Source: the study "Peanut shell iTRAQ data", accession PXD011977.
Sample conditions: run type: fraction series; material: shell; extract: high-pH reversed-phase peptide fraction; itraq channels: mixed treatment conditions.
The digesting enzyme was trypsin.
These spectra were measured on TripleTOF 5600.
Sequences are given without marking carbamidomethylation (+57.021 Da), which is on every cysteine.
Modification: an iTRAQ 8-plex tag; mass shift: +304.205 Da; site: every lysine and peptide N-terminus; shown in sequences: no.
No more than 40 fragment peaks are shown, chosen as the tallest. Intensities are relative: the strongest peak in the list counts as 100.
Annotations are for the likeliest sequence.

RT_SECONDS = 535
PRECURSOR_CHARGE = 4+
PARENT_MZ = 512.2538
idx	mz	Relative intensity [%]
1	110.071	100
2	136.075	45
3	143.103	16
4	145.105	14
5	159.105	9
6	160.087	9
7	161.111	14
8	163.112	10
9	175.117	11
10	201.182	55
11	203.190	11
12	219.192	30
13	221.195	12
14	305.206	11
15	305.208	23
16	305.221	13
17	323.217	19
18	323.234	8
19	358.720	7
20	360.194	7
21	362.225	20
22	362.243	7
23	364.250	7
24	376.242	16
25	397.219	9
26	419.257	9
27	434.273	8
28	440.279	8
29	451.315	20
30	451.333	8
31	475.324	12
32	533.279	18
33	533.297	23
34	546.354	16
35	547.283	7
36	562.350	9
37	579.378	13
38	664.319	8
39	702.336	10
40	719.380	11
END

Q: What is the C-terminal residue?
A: Lysine (K).

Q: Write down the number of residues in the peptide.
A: Residues: 13.

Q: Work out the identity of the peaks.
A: 451.315 y(1) +K; 579.378 y(2) +Q; 358.720 y(3)++ +H; 547.283 y(6)++ +MDM; 664.319 y(8)++ +YA; 419.257 b(2) +GG; 533.297 b(3) +N; 562.350 y(2)-NH3; 702.336 b(5)-NH3; 110.071 H immonium; 136.075 Y immonium

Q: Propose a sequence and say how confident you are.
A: GGNADYAMDMHQK, confident, 99%

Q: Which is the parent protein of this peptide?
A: NOT2/NOT3/NOT5 C-terminal domain-containing protein (Ahy_A03g016805, A0A445E4I5), residues 422 to 434; it is shared, with other genes numbering 1.

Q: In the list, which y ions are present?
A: y1, y2, y3, y6 and y8.

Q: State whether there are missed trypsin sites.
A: Missed sites: 0.